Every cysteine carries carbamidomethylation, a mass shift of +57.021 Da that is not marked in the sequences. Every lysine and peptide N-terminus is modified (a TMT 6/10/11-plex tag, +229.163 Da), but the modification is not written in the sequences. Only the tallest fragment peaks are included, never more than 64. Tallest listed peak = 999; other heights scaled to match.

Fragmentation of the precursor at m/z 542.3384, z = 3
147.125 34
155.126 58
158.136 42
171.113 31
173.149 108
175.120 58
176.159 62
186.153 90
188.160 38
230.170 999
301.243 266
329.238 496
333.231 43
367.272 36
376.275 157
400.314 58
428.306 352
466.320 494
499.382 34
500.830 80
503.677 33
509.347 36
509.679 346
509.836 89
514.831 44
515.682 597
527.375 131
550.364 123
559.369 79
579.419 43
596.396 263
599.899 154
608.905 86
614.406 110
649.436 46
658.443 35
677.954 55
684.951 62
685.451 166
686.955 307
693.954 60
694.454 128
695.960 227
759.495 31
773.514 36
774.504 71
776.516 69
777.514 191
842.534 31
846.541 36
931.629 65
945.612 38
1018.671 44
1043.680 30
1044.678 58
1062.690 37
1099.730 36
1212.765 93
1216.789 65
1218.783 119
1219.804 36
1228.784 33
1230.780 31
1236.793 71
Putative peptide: VVVS(+79.97)PTKK
Estimated confidence: 99%
Also possible: nothing close
Modifications: phosphorylation on S4
Monoisotopic mass: 1623.9933 Da
Error: +0.0 ppm
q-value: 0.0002
Protein match: Nucleolin (NCL, P19338)
Species: Homo sapiens
Neutral mass: 1623.993 Da
Order not fixed by the main ion series: P5-T6
Assigned peaks: 376.275 -> y1+; 367.272 -> y2++; 931.629 -> y4+; 466.320 -> y4++; 329.238 -> b1+; 428.306 -> b2+; 527.375 -> b3+; 500.830 -> y5-H3PO4++; 1099.730 -> y6-H3PO4+; 550.364 -> y6-H3PO4++; 599.899 -> y7-H3PO4++; 596.396 -> b4-H3PO4+; 301.243 -> a1+; 400.314 -> a2+; 499.382 -> a3+; 509.679 -> precursor-H3PO4+++; 230.170 -> cleaved tag

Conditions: The analysed material came from Homo sapiens. Proteins were proteolysed with trypsin. These spectra were measured on Q Exactive.